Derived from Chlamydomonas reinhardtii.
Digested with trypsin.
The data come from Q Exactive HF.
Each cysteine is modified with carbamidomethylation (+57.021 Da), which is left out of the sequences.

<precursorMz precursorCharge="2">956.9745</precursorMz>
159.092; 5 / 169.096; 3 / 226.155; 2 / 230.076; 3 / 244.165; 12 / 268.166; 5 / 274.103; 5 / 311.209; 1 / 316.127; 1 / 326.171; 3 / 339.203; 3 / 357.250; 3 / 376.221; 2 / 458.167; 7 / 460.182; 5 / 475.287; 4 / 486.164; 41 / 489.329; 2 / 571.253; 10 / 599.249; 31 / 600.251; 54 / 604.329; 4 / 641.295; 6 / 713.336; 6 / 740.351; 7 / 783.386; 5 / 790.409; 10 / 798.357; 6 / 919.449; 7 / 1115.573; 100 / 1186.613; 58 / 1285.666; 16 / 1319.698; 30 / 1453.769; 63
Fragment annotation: 376.221 y4, 475.287 y5, 604.329 y6, 790.409 y7, 919.449 y8, 1115.573 y10, 1186.613 y11, 1285.666 y12, 1453.769 y14, 274.103 b3, 460.182 b4, 169.096 internal PA, 268.166 internal PAV, 316.127 internal EW, 326.171 internal PVE, 339.203 internal PAVA, 641.295 internal PVEWE, 159.092 W immonium
Possible sequences:
#1 SGEWPAVAPVEWEVTGAK - 99%
Formula: C88H129N21O27
Calculated mass: 1911.9367 Da
Precursor mass error: -1.2 ppm
Share of listed intensity explained: 58%
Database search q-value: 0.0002
Order taken from the database: S1-E3, P5-A6, P9-V10, T15-K18